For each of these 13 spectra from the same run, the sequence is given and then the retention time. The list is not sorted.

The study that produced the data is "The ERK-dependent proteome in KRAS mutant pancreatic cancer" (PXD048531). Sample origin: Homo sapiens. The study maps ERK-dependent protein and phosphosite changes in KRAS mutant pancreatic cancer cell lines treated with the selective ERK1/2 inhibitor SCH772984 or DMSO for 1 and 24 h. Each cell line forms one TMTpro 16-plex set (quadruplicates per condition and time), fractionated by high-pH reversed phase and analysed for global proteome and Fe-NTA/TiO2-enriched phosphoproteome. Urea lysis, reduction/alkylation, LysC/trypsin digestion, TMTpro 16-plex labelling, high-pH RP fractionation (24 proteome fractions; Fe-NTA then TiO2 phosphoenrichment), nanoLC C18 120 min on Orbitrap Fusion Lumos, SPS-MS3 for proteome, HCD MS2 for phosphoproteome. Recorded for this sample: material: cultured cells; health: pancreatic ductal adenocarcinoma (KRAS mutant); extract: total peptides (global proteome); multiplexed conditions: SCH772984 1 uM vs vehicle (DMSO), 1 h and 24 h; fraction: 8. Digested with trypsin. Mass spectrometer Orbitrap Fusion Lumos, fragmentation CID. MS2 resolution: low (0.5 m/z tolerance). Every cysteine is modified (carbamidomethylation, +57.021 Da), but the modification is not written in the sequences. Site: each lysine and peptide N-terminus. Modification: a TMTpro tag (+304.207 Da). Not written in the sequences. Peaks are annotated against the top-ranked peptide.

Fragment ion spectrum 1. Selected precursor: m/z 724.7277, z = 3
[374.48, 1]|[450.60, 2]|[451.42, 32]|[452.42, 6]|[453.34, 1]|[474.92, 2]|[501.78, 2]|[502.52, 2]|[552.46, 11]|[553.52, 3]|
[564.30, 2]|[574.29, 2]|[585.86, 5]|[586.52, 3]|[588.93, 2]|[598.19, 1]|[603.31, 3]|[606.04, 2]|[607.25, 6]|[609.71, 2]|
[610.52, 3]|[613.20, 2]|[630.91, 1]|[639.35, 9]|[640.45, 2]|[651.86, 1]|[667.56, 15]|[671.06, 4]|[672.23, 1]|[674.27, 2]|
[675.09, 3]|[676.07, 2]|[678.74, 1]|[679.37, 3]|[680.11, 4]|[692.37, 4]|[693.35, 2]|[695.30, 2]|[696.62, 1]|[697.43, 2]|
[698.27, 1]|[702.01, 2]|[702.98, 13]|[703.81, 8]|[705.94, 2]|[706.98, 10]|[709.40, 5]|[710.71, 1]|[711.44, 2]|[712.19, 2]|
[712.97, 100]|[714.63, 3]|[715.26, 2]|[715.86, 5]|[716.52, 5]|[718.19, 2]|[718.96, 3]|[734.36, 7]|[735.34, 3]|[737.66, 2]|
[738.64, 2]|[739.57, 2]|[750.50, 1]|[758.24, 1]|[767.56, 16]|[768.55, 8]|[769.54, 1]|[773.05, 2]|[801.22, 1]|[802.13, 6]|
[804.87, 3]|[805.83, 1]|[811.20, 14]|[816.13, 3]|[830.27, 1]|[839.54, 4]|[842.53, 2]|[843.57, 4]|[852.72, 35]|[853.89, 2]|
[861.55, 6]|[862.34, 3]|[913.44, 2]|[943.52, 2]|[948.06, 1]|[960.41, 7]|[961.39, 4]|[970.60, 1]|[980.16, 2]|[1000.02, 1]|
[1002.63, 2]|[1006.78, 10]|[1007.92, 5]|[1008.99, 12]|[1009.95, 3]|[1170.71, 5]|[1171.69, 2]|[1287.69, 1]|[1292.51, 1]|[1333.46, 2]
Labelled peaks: b13-H2O++ 852.72; y1+ 451.42; b11++ 767.56; b9++ 667.56; b12++ 811.20; b10++ 702.98; y2+ 552.46; y3+ 639.35; y1+ iso1 452.42; b4-H2O+ 716.52; b8+ 1170.71; b8++ 585.86; y5+ 839.54; y2+ iso1 553.52; y3+ iso1 640.45; b8+ iso1 1171.69
Candidates, best first:
1. EATQPEPIYAESTK (confident)
RT: 55.7 min

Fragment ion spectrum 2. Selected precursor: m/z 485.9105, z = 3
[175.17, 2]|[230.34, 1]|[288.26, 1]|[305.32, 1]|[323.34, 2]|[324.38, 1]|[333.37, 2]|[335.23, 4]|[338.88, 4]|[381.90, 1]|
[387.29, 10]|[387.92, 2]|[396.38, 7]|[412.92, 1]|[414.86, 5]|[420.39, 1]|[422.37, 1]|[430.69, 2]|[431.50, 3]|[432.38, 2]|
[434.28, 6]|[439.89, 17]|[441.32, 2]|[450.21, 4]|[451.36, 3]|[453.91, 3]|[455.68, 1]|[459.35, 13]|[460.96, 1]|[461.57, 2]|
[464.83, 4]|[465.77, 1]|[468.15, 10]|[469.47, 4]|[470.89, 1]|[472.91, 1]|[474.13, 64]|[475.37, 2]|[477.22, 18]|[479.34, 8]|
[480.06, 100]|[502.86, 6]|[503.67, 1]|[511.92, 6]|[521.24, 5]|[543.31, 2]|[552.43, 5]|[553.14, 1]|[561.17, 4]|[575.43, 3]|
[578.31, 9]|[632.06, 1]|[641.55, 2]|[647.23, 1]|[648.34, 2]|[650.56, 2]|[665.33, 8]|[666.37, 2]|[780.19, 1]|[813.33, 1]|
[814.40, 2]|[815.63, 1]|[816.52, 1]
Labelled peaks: p-H2O+++ 480.06; b6++ 439.89; b7-H2O++ 459.35; b7++ 468.15; b5-H2O++ 387.29; y5+ 578.31; y6+ 665.33; b5++ 396.38; y3+ 434.28; b8-H2O++ 502.86; b8++ 511.92; y4+ 521.24; b9-H2O++ 552.43; y2+ 335.23; b3+ 575.43; y8++ 441.32; y6++ 333.37; y6+ iso1 666.37
Candidates, best first:
1. GVNTDSGSVCR (confident)
RT: 19.3 min

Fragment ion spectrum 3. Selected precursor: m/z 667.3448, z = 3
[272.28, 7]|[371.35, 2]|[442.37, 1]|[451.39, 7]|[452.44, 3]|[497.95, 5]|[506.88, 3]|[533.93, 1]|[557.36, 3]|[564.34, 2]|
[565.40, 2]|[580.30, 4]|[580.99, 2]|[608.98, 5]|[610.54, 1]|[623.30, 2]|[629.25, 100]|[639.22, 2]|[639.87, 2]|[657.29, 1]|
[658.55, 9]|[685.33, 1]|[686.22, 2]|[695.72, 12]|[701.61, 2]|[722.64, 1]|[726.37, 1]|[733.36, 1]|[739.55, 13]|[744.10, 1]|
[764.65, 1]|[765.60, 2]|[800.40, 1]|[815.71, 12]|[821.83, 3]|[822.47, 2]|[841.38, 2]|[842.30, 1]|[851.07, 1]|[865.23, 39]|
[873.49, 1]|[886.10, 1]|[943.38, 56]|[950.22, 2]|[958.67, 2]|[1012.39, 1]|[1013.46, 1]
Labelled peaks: b13++ 943.38; b12++ 865.23; b11++ 815.71; b9++ 658.55; y2+ 272.28; b8++ 608.98; b7++ 580.30; b6++ 506.88; y4+ 557.36; y3+ 371.35
Candidates, best first:
1. NTDETFFGVQWVRP (confident)
RT: 104.7 min

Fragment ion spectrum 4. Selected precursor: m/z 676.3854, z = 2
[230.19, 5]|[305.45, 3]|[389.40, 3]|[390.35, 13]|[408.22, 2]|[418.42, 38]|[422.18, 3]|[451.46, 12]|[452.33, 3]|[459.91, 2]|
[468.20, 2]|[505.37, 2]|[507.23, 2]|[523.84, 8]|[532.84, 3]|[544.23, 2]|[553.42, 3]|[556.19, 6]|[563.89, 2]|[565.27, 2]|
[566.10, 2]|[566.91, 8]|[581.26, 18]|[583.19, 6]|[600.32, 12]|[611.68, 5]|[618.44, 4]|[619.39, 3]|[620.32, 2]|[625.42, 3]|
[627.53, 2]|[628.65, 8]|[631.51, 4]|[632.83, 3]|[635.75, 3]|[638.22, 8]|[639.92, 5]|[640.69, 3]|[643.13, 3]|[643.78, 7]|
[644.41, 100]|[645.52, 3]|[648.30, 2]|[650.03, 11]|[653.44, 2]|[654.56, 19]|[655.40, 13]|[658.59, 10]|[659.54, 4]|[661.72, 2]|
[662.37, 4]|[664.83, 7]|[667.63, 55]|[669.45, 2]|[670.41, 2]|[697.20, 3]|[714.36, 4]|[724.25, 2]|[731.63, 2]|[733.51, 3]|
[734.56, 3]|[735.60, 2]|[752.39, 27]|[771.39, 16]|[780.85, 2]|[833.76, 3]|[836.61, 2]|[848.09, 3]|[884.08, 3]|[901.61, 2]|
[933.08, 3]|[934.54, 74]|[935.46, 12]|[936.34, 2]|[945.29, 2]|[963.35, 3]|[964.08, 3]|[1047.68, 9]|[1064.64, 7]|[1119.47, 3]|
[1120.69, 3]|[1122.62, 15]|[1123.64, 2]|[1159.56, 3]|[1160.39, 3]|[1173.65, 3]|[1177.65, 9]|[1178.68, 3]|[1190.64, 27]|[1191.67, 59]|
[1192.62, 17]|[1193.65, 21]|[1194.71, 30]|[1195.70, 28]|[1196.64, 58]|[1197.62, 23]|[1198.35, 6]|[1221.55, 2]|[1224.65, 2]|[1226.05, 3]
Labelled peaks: y8+ 934.54; p-H2O++ 667.63; b1+ 418.42; b4+ 752.39; b2+ 581.26; y7+ 771.39; a1+ 390.35; y5+ 600.32; y8+ iso1 935.46; b8+ 1177.65; b3+ 638.22; b7+ 1064.64; y6+ 714.36; a2+ 553.42; b8-H2O+ 1159.56; b8+ iso1 1178.68
Candidates, best first:
1. LYGNPNTLR (confident)
RT: 45.9 min

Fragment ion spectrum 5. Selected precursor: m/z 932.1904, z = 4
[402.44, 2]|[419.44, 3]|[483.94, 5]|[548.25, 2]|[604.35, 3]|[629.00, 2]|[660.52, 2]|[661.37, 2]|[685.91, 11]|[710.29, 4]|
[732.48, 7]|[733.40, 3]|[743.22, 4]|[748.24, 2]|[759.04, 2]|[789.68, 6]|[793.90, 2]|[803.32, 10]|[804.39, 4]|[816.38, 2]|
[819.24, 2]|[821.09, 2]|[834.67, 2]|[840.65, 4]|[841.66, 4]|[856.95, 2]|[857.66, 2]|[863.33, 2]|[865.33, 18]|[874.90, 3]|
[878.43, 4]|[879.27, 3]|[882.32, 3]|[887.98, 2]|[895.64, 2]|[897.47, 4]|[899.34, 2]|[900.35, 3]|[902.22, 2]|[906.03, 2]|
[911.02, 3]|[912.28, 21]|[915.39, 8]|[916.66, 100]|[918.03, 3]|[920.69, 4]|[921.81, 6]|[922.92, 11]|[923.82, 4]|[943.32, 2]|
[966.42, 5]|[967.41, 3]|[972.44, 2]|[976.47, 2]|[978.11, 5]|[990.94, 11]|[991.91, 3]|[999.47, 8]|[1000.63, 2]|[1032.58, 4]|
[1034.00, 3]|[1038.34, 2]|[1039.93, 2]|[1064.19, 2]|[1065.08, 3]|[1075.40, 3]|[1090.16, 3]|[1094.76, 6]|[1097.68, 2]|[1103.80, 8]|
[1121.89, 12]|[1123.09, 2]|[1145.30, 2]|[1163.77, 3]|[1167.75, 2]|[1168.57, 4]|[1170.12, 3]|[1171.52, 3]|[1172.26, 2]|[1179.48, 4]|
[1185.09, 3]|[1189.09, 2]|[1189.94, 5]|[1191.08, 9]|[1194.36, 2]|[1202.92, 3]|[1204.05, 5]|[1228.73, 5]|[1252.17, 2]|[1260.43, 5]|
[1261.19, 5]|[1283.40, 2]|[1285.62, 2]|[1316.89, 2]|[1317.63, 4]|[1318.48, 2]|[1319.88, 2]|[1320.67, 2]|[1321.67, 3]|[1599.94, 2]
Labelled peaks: y14++ 865.33; y18++ or b16++ 1121.89; b5+ 803.32; b14++ 999.47; b4+ 732.48; b6+ 966.42; b5+ iso1 804.39; b6+ iso1 967.41; b9+ 1321.67; b1+ 419.44; b4+ iso1 733.40; y17++ 1064.19; y4+ 548.25
Candidates, best first:
1. NPTDAYQLNYDM(+15.99)HNPFDICAASYRPIYR (confident)
RT: 92.2 min

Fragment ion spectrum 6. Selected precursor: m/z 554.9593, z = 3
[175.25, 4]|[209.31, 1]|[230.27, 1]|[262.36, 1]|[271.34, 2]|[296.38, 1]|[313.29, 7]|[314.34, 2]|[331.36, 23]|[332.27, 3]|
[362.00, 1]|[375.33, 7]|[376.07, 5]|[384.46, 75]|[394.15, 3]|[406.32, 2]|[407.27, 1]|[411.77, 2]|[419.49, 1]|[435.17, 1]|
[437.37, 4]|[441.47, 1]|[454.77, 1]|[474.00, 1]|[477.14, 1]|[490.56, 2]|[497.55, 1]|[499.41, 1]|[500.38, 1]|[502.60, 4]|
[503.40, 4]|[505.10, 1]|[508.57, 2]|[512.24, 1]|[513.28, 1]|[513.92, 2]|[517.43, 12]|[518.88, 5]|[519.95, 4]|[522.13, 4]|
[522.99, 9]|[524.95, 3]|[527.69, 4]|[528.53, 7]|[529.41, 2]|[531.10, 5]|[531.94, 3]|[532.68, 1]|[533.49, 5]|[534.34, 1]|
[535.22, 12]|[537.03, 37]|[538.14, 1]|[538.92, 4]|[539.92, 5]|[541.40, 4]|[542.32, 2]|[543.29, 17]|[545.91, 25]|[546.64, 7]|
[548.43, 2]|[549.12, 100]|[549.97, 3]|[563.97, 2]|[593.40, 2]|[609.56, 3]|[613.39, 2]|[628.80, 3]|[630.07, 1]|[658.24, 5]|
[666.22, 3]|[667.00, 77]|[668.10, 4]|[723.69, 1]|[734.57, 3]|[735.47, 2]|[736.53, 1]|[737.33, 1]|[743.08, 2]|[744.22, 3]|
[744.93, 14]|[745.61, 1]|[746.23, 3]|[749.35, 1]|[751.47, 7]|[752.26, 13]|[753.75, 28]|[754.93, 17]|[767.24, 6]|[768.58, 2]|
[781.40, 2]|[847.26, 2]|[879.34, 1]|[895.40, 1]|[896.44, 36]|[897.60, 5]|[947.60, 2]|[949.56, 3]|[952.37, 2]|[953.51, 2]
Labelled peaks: p-H2O+++ 549.12; b9++ 667.00; y6++ 384.46; b5+ 896.44; y2+ 331.36; b10++ 744.93; b6++ 517.43; b5+ iso1 897.60; y1+ 175.25
Candidates, best first:
1. GQYQDHAIDRR (confident)
RT: 12.2 min

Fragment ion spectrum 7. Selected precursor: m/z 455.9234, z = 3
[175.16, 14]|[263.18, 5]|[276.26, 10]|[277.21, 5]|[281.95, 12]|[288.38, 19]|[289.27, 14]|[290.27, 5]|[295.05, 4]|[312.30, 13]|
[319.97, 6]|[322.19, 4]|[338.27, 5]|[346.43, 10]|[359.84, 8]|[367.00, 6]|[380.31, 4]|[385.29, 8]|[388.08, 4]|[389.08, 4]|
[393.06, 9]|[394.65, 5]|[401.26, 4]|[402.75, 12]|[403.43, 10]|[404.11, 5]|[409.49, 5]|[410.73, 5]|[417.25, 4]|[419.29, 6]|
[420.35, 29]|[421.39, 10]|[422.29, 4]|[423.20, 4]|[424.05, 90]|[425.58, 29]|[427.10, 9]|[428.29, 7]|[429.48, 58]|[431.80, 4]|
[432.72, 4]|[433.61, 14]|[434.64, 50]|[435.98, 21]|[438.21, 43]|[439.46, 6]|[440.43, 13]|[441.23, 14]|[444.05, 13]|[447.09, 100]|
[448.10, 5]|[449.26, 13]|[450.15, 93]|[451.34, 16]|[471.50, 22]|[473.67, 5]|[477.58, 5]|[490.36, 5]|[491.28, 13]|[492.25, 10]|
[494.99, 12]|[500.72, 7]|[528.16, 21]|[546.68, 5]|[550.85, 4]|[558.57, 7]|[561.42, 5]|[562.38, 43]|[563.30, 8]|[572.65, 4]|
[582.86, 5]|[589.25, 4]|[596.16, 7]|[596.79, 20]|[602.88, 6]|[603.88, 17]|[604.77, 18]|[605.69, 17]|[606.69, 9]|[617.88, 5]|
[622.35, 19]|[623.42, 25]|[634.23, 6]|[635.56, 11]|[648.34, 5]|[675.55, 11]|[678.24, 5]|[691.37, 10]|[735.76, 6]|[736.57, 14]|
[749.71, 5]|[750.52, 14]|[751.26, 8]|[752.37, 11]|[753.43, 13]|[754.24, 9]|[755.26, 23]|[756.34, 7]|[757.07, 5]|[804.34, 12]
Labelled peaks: p-H2O+++ 450.15; b1+ 434.64; y4+ or b2+ 562.38; y3+ 425.58; b5++ 471.50; b6++ 528.16; b7++ 596.79; y1+ 175.16; y2+ 312.30; y6++ or b4++ 402.75; b3+ 675.55; y5++ 346.43; y5+ 691.37
Candidates, best first:
1. EQIEHLHR (confident)
RT: 15.8 min

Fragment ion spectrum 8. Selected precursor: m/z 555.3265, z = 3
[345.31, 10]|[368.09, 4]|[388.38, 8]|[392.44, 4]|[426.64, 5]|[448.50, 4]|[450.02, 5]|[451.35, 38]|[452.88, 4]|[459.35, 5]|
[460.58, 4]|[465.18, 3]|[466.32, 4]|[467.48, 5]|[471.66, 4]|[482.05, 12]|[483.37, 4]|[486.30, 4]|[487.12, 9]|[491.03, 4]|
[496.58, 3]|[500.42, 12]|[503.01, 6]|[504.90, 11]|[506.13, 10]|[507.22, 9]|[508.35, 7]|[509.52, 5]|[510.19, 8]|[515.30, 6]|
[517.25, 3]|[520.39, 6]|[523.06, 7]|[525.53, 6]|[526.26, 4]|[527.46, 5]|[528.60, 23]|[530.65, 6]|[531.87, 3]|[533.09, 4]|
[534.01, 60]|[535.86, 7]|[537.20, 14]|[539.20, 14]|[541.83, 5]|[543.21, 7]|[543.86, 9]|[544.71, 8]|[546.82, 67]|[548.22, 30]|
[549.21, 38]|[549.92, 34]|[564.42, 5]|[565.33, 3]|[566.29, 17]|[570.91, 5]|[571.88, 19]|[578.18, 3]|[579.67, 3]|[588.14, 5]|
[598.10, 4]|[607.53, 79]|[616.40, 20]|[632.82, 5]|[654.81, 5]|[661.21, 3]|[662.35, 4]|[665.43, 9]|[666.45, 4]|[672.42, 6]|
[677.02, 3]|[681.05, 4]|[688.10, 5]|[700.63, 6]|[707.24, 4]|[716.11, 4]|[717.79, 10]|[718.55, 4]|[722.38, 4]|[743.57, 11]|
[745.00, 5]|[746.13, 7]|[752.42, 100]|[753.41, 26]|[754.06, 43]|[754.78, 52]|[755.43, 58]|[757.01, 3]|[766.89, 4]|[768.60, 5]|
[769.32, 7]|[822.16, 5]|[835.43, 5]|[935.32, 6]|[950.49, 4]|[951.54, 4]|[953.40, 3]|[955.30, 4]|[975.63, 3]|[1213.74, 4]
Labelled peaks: b7++ 607.53; y1+ 451.35; b6++ 549.92; y2+ 566.29; b5++ 500.42; b3++ 345.31; y6-H2O++ 543.86; y3+ 665.43; b7+ 1213.74; y3+ iso1 666.45; y5+ 975.63
Candidates, best first:
1. RVEYFVDK (confident)
RT: 54.1 min

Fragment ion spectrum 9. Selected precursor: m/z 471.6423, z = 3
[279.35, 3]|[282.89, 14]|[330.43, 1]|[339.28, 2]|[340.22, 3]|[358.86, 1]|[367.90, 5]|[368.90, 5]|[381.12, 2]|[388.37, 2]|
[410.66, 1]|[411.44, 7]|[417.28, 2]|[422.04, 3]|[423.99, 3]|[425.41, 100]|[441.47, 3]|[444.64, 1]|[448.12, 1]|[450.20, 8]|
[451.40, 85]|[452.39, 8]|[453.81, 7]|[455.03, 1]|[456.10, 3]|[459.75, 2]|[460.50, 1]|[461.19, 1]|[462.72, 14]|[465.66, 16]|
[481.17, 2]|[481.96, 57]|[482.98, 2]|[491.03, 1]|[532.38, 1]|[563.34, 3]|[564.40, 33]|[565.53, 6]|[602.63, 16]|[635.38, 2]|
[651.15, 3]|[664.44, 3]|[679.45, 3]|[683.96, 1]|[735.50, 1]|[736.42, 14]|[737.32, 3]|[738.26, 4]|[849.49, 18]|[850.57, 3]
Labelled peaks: b5++ 425.41; y1+ 451.40; b6++ 481.96; y2+ 564.40; b5+ 849.49; p-H2O+++ 465.66; y2++ 282.89; b4+ 736.42; y1+ iso1 452.39; y2+ iso1 565.53; b4++ 368.90; y4++ 367.90; y5++ 441.47; b4+ iso1 737.32; b5+ iso1 850.57; b3+ 679.45
Candidates, best first:
1. QVFGILK (confident)
RT: 85.6 min

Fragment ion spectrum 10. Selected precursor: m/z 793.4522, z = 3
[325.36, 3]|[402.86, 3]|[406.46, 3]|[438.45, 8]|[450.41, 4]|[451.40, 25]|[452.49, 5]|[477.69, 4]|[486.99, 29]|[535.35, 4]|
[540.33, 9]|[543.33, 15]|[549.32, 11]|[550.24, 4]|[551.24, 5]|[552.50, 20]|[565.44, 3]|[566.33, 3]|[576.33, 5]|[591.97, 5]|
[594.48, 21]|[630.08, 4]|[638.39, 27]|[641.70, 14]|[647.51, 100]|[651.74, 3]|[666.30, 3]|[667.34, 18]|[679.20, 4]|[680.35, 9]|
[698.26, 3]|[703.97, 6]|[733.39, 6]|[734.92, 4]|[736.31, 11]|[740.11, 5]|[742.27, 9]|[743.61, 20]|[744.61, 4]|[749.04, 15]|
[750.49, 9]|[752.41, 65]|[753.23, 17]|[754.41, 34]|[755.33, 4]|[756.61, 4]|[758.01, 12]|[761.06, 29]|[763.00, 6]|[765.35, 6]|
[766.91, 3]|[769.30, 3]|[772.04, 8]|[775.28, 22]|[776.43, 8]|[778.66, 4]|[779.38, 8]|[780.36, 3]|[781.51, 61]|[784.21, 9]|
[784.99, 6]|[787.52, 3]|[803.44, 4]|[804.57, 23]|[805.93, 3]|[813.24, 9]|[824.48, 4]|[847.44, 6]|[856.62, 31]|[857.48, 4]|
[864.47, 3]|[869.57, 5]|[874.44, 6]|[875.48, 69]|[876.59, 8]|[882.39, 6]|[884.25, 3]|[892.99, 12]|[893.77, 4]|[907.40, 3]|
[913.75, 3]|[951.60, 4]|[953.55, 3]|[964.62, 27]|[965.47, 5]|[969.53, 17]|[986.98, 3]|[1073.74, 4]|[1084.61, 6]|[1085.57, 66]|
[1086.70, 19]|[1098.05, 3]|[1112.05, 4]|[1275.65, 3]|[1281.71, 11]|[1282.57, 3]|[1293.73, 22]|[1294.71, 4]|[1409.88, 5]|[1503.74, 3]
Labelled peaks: y9++ 647.51; b6+ 875.48; b8+ 1085.57; y11++ 752.41; y4+ 754.41; b14++ 856.62; b7++ 486.99; y9-H2O++ 638.39; b16++ 964.62; y1+ 451.40; b5+ 804.57; y9+ 1293.73; b3+ 594.48; y11-H2O++ 743.61; y2+ 552.50; b8+ iso1 1086.70; y3+ 667.34; y6+ 969.53; b12++ 749.04; b8++ 543.33; b10++ 641.70; y14++ 892.99; y7++ 549.32; y4-H2O+ 736.31; b10+ 1281.71; b13++ 813.24; b6+ iso1 876.59; y10++ 703.97; y5+ 882.39; b11+ 1409.88; y1+ iso1 452.49; b9++ 591.97; b3-H2O+ 576.33; y4+ iso1 755.33; y9+ iso1 1294.71; y6-H2O+ 951.60; y5-H2O+ 864.47; a3+ 566.33; b10+ iso1 1282.57; b1+ 406.46; y11+ 1503.74
Candidates, best first:
1. TSTPLAPLPVQSQSDTK (confident)
RT: 71.4 min

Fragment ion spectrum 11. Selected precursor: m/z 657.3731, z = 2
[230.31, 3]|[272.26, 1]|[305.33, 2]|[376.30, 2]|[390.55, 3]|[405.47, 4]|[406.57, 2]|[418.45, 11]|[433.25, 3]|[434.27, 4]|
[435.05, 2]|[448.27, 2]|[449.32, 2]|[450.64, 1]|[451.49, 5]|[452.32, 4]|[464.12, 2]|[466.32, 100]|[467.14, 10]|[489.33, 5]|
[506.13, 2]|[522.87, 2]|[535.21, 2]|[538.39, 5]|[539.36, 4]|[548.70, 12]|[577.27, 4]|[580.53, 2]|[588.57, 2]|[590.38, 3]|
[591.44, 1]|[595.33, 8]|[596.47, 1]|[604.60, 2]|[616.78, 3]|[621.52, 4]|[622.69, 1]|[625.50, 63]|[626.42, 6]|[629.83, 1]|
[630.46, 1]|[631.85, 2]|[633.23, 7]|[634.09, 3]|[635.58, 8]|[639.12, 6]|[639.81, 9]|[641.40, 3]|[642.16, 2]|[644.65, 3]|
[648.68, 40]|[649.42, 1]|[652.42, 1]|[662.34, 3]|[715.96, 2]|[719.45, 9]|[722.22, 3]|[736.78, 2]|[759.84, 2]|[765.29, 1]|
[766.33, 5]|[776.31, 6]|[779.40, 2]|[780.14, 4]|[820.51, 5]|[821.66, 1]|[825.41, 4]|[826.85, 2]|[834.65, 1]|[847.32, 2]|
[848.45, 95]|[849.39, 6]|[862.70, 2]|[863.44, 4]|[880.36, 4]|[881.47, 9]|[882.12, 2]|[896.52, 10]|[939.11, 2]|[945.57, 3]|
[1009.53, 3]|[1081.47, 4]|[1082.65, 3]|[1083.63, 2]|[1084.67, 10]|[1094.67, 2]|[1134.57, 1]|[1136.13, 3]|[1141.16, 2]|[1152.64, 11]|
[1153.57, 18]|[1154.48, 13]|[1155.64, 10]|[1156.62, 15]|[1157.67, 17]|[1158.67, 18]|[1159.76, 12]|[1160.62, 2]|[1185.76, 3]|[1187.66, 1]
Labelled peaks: y4+ 466.32; b5+ 848.45; p-H2O++ 648.68; b1+ 418.45; y8+ 896.52; y4+ iso1 467.14; b4+ 719.45; y5+ 595.33; b5+ iso1 849.39; a5+ 820.51; b2+ 489.33; y7+ 825.41; y5-H2O+ 577.27; b6+ 945.57; b3+ 590.38; y4-H2O+ 448.27; b3+ iso1 591.44; y5+ iso1 596.47
Candidates, best first:
1. LATEEPPPR (confident)
RT: 32.7 min

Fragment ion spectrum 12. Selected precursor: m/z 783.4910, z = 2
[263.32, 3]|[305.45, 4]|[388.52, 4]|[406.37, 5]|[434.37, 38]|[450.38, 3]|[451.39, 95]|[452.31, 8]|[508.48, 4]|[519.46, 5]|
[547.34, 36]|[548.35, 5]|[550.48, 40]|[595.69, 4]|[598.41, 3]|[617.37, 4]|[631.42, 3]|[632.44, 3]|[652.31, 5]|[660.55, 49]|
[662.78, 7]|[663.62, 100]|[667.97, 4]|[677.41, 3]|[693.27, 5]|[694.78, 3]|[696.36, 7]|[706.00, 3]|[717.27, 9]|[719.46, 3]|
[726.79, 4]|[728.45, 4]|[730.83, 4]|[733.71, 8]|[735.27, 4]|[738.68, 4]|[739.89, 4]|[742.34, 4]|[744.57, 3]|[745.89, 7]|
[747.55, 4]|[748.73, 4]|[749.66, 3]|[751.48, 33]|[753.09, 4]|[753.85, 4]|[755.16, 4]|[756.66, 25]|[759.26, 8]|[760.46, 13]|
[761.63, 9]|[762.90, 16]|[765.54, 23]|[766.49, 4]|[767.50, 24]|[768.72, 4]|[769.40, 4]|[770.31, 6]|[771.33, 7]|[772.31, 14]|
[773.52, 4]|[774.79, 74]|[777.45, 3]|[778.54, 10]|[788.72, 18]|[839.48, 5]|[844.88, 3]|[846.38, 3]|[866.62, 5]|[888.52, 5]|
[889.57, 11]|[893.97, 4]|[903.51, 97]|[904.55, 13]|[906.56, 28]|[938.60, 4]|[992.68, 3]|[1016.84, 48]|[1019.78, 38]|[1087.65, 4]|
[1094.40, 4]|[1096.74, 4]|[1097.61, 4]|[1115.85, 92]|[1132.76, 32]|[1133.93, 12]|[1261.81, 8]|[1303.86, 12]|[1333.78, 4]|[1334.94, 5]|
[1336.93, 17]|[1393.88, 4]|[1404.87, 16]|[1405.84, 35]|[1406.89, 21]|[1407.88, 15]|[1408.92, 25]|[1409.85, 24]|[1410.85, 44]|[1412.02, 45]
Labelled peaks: y3+ 663.62; b5+ 903.51; y1+ 451.39; b7+ 1115.85; p-H2O++ 774.79; b3+ 660.55; b6+ 1016.84; y2+ 550.48; y6+ 1019.78; b1+ 434.37; b2+ 547.34; y7+ 1132.76; y5+ 906.56; b4+ 788.72; b5+ iso1 904.55; y4-H2O+ or a4+ 760.46; y7+ iso1 1133.93; y5-NH3+ 889.57; y4+ 778.54; y1+ iso1 452.31; a2+ 519.46; a1+ 406.37; b2+ iso1 548.35; a3+ 632.44
Candidates, best first:
1. EILQDLVK (confident)
RT: 92.0 min

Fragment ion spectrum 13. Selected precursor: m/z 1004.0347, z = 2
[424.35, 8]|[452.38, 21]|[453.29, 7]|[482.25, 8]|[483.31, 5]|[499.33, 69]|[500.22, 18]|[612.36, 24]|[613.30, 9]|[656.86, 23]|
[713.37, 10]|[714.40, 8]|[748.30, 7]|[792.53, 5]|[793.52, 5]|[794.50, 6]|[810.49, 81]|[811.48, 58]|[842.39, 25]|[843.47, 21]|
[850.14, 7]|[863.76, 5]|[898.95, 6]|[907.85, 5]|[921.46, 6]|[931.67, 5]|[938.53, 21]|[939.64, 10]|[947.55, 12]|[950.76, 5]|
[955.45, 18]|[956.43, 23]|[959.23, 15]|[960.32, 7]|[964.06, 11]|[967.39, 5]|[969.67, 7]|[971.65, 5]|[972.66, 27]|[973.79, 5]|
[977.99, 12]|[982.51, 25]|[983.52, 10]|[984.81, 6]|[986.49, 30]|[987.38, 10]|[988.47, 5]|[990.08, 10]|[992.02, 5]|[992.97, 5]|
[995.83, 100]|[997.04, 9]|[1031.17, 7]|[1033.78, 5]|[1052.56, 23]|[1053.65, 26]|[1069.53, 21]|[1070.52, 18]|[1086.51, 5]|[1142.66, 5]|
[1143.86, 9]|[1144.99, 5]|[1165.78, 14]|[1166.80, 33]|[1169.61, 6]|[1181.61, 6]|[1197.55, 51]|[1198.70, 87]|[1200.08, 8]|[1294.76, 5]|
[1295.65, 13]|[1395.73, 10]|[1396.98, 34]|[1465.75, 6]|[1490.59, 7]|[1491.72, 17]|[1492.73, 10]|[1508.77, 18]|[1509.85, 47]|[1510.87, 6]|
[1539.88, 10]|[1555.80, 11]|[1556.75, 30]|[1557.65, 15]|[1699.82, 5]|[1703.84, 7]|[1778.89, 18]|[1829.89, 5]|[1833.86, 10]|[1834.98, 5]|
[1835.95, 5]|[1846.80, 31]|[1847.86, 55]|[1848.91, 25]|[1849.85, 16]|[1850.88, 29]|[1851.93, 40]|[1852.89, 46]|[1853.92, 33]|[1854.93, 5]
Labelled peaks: p-NH3++ 995.83; y7+ 810.49; y4+ 499.33; b7+ 1197.55; b4+ 842.39; y5+ or b2+ 612.36; y9+ 1052.56; b6+ 1069.53; b1+ 452.38; y8+ 938.53; y4+ iso1 500.22; b5+ 955.45; b10+ 1508.77; b10-NH3+ 1491.72; y10+ 1165.78; y13+ 1555.80; y8+ iso1 939.64; b10-NH3+ iso1 1492.73; b3+ or y6+ 713.37; y12+ 1395.73; y4-NH3+ 482.25; a1+ 424.35; b1+ iso1 453.29; y8-NH3+ 921.46; a7+ 1169.61; y7-H2O+ 792.53
Candidates, best first:
1. FCTELNQPTLPNIR (confident)
RT: 86.7 min